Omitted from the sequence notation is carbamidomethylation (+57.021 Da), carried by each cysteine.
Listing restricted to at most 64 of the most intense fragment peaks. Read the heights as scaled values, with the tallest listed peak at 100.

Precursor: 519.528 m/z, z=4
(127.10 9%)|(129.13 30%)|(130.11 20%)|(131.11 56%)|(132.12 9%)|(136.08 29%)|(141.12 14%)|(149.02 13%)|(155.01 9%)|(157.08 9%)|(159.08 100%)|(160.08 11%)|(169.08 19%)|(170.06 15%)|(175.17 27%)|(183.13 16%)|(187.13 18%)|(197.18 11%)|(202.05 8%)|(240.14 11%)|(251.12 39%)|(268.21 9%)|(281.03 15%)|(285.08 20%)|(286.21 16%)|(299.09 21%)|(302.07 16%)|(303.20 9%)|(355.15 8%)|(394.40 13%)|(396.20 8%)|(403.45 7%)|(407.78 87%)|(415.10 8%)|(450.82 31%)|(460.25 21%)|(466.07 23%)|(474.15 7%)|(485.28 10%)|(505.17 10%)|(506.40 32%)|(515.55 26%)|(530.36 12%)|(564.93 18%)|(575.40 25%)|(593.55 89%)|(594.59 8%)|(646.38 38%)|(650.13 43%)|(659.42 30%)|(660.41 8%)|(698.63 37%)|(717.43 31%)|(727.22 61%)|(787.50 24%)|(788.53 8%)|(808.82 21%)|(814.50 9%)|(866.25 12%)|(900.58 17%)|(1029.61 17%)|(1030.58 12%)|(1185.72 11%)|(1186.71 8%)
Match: SAWDYGPLGVELKENIKR
Certainty: secure
Runners-up: none
Mods: none | Elemental formula: C94H147N25O28 | Explained intensity: 47% | Bond coverage: 14 of 17 | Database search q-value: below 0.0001 | Source protein: Glycine--tRNA ligase (glyS, A0R0R9) | Taxon: Mycolicibacterium smegmatis | Observed mass: 2074.083 Da
Peak assignments:
  175.17 y1
  303.20 y2
  530.36 y4
  659.42 y5
  787.50 y6
  394.40 y6^2
  900.58 y7
  450.82 y7^2
  1029.61 y8
  564.93 y9^2
  1185.72 y10
  593.55 y10^2
  396.20 y10^3
  650.13 y11^2
  698.63 y12^2
  727.22 y13^2
  485.28 y13^3
  808.82 y14^2
  866.25 y15^2
  460.25 b4
  474.15 b9^2
  157.08 y1-H2O
  141.12 b2-H2O
  131.11 a2
  136.08 Y immonium
  660.41 y5 13C
  788.53 y6 13C
  1030.58 y8 13C
  1186.71 y10 13C

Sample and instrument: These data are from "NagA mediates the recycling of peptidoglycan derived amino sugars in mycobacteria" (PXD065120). Species: Mycolicibacterium smegmatis. Digestion: trypsin. Source instrument: Orbitrap Fusion. Expect fragment mass errors of up to 0.5 m/z.